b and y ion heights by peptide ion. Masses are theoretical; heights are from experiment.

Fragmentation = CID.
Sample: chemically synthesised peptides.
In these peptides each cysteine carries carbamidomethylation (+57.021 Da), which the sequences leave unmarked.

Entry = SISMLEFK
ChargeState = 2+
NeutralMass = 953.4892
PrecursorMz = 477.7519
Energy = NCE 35
| m/z (Th) | height | Ion |
| :--- | :--- | :--- |
| 201.123 | 22 | b2 |
| 288.155 | 2 | b3 |
| 294.181 | 3 | y2 |
| 377.694 | 1 | y6²⁺ |
| 423.224 | 3 | y3 |
| 532.280 | 2 | b5 |
| 536.308 | 4 | y4 |
| 661.323 | 2 | b6 |
| 667.348 | 3 | y5 |
| 754.380 | 100 | y6 |

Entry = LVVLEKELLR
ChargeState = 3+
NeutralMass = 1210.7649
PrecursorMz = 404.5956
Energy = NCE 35
| m/z (Th) | height | Ion |
| :--- | :--- | :--- |
| 213.160 | 9 | b2 |
| 312.228 | 1 | b3 |
| 394.237 | 1 | y6²⁺ |
| 450.779 | 7 | y7²⁺ |
| 500.314 | 100 | y8²⁺ |
| 549.848 | 5 | y9²⁺ |

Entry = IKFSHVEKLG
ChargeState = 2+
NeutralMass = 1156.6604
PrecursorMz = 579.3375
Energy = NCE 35
| m/z (Th) | height | Ion |
| :--- | :--- | :--- |
| 189.123 | 2 | y2 |
| 242.186 | 12 | b2 |
| 317.218 | 7 | y3 |
| 341.698 | 3 | y6²⁺ |
| 356.711 | 5 | b6²⁺ |
| 385.214 | 2 | y7²⁺ |
| 389.255 | 10 | b3 |
| 421.232 | 3 | b7²⁺ |
| 446.261 | 12 | y4 |
| 458.748 | 8 | y8²⁺ |
| 476.287 | 33 | b4 |
| 485.279 | 23 | b8²⁺ |
| 522.795 | 19 | y9²⁺ |
| 541.821 | 100 | b9²⁺ |
| 545.329 | 7 | y5 |
| 613.346 | 7 | b5 |
| 682.388 | 6 | y6 |
| 712.414 | 13 | b6 |
| 769.420 | 14 | y7 |
| 841.457 | 23 | b7 |
| 916.489 | 44 | y8 |
| 969.552 | 11 | b8 |

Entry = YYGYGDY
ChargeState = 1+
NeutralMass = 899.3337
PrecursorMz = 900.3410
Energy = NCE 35
| m/z (Th) | height | Ion |
| :--- | :--- | :--- |
| 297.108 | 6 | y2 |
| 327.134 | 17 | b2 |
| 354.130 | 9 | y3 |
| 384.155 | 44 | b3 |
| 517.193 | 28 | y4 |
| 547.219 | 26 | b4 |
| 574.214 | 68 | y5 |
| 604.240 | 17 | b5 |
| 719.267 | 100 | b6 |
| 737.278 | 18 | y6 |